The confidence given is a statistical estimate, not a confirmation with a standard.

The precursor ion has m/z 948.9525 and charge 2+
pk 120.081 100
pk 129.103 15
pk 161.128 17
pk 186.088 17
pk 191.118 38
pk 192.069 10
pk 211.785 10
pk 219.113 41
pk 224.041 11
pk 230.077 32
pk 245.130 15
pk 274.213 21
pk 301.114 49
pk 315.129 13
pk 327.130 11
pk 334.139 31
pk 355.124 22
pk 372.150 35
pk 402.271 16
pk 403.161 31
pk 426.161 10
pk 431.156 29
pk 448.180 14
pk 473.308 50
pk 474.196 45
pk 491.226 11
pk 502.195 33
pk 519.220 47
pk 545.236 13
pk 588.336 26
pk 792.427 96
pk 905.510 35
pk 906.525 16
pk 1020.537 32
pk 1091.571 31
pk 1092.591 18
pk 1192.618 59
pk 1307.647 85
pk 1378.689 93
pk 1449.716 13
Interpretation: no reliable match
Precursor neutral mass: 1895.890 Da

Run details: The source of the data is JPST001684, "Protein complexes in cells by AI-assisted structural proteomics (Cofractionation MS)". Sample origin: Bacillus subtilis subsp. subtilis str. 168. The sample: strain: 168. The proteins underwent trypsin digestion. Recorded on Q Exactive.